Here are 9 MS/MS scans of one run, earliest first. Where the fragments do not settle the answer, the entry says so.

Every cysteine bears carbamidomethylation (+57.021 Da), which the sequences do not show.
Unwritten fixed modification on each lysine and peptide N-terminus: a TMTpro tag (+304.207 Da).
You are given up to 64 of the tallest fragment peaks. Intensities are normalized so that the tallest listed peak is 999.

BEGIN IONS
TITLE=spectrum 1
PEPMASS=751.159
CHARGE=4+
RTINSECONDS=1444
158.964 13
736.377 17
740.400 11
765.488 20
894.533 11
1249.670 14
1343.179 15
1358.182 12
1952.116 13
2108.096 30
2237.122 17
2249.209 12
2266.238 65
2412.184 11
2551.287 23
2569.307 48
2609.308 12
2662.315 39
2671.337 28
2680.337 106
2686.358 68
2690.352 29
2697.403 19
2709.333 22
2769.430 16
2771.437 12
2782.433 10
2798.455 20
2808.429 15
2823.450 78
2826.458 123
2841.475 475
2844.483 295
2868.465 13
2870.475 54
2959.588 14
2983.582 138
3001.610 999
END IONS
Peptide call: TQSN[Deamidated]NAENKRPEEETGRK
Confidence: highly likely
Competing matches: TQ[Deamidated]SNNAENKRPEEETGRK (less likely)
PTMs: deamidation on N4; Protein match: Serine/threonine-protein kinase MARK2 (Mark2, O08679); Location: 426-443
Fragment matches (top candidate):
736.377: b(4)
765.488: y(4)
894.533: y(5)
1249.670: y(8)
1952.116: y(11)
2108.096: b(13)
2237.122: b(14)
2249.209: y(14)-17
2266.238: y(14)
2551.287: b(17)
3001.610: p

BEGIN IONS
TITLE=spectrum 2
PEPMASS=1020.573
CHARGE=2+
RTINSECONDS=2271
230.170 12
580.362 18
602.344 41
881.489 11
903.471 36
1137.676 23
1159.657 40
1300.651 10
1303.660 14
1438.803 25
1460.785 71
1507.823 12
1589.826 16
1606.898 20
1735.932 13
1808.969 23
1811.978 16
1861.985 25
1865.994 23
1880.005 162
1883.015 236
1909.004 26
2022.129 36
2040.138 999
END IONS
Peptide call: EVGKDVSDEK with a sodium ion in place of a proton (+21.982 Da); the site is not settled
Confidence: about even
Fragment matches:
580.362: y(2)
903.471: y(5)
1137.676: b(5)
1460.785: b(8)
1507.823: y(8)
1589.826: b(9)
1606.898: y(9)
2040.138: p

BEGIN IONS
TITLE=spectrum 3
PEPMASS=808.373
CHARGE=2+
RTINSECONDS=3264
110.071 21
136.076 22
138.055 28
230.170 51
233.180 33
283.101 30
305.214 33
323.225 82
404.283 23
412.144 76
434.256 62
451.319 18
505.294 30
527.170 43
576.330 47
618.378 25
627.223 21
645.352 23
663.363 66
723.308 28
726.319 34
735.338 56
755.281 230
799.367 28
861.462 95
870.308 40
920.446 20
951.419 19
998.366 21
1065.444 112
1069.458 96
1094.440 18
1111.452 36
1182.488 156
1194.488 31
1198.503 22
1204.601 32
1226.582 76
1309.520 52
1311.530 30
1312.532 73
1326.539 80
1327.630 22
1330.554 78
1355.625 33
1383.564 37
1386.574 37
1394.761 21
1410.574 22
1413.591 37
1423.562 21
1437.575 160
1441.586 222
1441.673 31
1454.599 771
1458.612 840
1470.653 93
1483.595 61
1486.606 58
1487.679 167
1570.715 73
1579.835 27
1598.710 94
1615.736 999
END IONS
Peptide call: EALQDVEDENQ + a sodium ion in place of a proton (+21.982 Da) (site open)
Confidence: highly likely
Protein match: 14-3-3 protein epsilon (Ywhae, P62260); Location: 245-255
Fragment matches:
305.214: whole tag
412.144: y(3)
434.256: b(1)
505.294: b(2)
527.170: y(4)
618.378: b(3)
755.281: y(6)
799.367: p-18^2
861.462: b(5)
870.308: y(7)
998.366: y(8)
1111.452: y(9)
1182.488: y(10)
1204.601: b(8)
1327.630: a(9)
1355.625: b(9)
1615.736: p

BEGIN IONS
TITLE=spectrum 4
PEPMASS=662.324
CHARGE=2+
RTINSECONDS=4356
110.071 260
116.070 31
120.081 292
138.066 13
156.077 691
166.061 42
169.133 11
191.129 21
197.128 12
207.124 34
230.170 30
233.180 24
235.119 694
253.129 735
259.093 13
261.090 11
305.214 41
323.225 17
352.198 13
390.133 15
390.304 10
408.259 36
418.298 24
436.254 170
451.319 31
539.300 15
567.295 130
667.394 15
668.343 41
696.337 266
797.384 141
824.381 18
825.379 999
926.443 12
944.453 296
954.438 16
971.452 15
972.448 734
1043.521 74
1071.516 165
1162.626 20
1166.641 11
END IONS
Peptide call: MMEEFVPH
Confidence: almost certain
PTMs: only the fixed ones; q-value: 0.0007; Protein match: Nck-associated protein 1 (Nckap1, P55161); Location: 192-199; Cleavage: one end was not made by the enzyme
Fragment matches:
110.071: Imm-H
120.081: Imm-F
138.066: y(1)-18
156.077: y(1)
169.133: internal VP-28
197.128: internal VP
235.119: y(2)-18
253.129: y(2)
259.093: internal EE
261.090: internal ME
305.214: whole tag
352.198: y(3)
390.133: internal MEE
408.259: a(1)
436.254: b(1)
539.300: a(2)
567.295: b(2)
668.343: a(3)
696.337: b(3)
797.384: a(4)
825.379: b(4)
944.453: a(5)
954.438: b(5)-18
972.448: b(5)
1043.521: a(6)
1071.516: b(6)

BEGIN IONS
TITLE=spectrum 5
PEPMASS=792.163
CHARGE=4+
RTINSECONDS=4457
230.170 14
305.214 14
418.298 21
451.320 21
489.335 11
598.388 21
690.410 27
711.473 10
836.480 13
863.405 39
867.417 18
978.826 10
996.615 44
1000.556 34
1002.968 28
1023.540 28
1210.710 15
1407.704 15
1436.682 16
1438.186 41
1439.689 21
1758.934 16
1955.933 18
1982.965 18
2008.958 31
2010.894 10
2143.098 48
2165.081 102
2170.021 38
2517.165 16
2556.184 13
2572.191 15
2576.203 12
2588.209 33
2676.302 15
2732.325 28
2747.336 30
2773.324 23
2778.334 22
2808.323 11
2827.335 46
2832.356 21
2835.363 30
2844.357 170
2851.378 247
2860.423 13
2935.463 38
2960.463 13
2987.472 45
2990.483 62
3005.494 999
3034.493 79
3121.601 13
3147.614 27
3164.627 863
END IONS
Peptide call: LASGGPVDTGPEYQQEVDRELFK with a sodium ion in place of a proton (+21.982 Da); the site is not settled
Confidence: about even
Fragment matches:
305.214: whole tag
418.298: b(1)
451.320: y(1)
489.335: b(2)
598.388: y(2)
690.410: b(5)
711.473: y(3)
996.615: y(5)
1023.540: b(8)
1210.710: y(7)
1407.704: b(12)
1758.934: y(11)
1955.933: b(16)
2143.098: y(15)
2170.021: b(18)

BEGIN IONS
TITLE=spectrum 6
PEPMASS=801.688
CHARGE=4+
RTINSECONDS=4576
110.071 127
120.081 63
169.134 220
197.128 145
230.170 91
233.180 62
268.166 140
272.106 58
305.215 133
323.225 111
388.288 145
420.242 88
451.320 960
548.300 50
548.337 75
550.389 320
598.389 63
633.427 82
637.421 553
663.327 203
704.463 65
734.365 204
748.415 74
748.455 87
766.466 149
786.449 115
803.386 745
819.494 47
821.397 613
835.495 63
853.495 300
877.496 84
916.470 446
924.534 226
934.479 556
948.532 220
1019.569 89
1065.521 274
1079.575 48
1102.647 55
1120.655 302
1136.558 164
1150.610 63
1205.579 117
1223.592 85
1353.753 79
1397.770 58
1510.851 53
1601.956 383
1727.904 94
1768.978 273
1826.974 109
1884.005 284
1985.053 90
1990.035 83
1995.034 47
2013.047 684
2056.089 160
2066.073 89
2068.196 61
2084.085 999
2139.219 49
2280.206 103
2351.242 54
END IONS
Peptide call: DQN[Deamidated]ASIMASLKNEAPVASESVK via the M+1 peak
Confidence: highly likely
PTMs: deamidation on N3; Protein match: Microtubule-associated protein 6 (Map6, Q63560); Location: 791-812
Fragment matches:
169.134: internal PV-28
197.128: internal PV
268.166: internal APV
305.215: whole tag
420.242: b(1)
451.320: y(1)
548.300: b(2)
550.389: y(2)
633.427: internal SLK
637.421: y(3)
663.327: b(3)
704.463: internal ASLK
734.365: b(4)
748.455: y(4)-18
766.466: y(4)
803.386: b(5)-18
821.397: b(5)
853.495: y(5)
916.470: b(6)-18
924.534: y(6)
934.479: b(6)
1065.521: b(7)
1102.647: y(8)-18
1120.655: y(8)
1136.558: b(8)
1205.579: b(9)-18
1223.592: b(9)
1768.978: b(11)
1995.034: b(13)-17
2066.073: b(14)-17

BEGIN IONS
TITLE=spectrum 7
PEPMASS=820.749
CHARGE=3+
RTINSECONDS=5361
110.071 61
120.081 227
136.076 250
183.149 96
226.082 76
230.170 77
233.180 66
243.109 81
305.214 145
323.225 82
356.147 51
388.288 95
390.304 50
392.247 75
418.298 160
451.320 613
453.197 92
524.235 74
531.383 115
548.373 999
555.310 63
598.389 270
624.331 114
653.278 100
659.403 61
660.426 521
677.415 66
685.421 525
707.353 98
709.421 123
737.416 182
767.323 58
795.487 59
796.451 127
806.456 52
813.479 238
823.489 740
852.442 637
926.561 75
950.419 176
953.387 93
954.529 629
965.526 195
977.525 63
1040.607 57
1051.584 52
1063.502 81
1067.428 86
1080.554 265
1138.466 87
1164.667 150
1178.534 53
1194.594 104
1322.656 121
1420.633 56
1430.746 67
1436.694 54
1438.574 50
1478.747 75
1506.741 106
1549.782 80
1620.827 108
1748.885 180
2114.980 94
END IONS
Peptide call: SYS[Phospho]LDLDNQNLQSFK
Confidence: almost certain
PTMs: phosphorylation on S3; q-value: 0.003; Protein match: Synaptotagmin-like protein 5 (Sytl5, Q812E4); Location: 209-223
Fragment matches:
120.081: Imm-F
136.076: Imm-Y
243.109: internal NQ
305.214: whole tag
392.247: b(1)
451.320: y(1)
555.310: b(2)
598.389: y(2)
624.331: b(3)-98
685.421: y(3)
737.416: b(4)-98
796.451: y(4)-17
813.479: y(4)
852.442: b(5)-98
926.561: y(5)
950.419: b(5)
965.526: b(6)-98
1040.607: y(6)
1063.502: b(6)
1080.554: b(7)-98
1178.534: b(7)
1194.594: b(8)-98
1322.656: b(9)-98
1420.633: b(9)
1436.694: b(10)-98
1549.782: b(11)-98

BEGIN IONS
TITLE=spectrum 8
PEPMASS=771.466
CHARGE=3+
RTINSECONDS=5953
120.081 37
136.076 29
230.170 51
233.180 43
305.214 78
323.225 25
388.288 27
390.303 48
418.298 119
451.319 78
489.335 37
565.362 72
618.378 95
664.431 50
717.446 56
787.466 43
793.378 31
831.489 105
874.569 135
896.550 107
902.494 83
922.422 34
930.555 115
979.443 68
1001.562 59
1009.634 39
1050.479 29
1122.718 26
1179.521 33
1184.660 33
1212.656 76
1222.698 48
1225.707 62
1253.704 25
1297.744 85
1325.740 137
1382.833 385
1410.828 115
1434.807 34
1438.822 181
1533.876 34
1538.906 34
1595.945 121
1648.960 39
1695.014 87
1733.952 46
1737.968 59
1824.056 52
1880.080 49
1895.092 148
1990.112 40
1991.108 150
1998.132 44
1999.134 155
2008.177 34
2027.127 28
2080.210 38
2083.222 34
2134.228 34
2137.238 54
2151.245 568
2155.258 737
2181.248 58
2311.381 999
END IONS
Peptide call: no confident match

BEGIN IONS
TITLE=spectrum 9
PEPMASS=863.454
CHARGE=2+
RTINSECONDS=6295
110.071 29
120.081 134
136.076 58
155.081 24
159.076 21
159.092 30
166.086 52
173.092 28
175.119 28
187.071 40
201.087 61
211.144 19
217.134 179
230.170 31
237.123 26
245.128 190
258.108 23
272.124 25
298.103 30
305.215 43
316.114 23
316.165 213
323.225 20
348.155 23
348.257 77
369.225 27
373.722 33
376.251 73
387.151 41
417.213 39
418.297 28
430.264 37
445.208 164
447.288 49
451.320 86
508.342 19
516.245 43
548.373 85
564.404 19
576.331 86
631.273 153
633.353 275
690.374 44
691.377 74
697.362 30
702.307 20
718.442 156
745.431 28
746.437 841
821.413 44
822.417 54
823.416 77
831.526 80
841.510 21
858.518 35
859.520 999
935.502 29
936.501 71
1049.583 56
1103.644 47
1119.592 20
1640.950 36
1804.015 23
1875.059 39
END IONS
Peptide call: AAEGLLPFAEADAF
Confidence: almost certain
PTMs: only the fixed ones; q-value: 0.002; Protein match: MAP7 domain-containing protein 1 (Map7d1, A0A8I5ZM56); Location: 821-834; Cleavage: one end was not made by the enzyme
Fragment matches:
120.081: Imm-F
159.076: internal EG-28
166.086: y(1)
173.092: internal AE-28
187.071: internal EG
201.087: internal AE
211.144: internal LP
217.134: internal PF-28
237.123: y(2)
245.128: internal PF
258.108: internal AEG
272.124: internal AEA
298.103: internal EAD-18
305.215: whole tag
316.114: internal EAD
316.165: internal PFA
348.155: internal FAE
348.257: a(1)
376.251: b(1)
387.151: internal AEAD
445.208: internal PFAE
447.288: b(2)
516.245: internal PFAEA
576.331: b(3)
631.273: internal PFAEAD
633.353: b(4)
718.442: a(5)
746.437: b(5)
831.526: a(6)
841.510: b(6)-18
859.520: b(6)
1103.644: b(8)

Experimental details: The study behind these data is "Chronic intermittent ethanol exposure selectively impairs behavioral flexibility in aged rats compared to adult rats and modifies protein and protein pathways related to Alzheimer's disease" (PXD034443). This one is from Rattus norvegicus. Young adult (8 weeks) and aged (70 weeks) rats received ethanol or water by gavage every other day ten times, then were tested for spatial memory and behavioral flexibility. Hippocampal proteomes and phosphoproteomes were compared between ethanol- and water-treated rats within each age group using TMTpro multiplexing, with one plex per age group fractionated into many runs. The sample: material: hippocampus; time: aged (70 weeks old at start); tmt mix: ethanol gavage and water gavage rats; fraction: 20. Proteins were digested with trypsin. Acquisition was done on Q Exactive HF.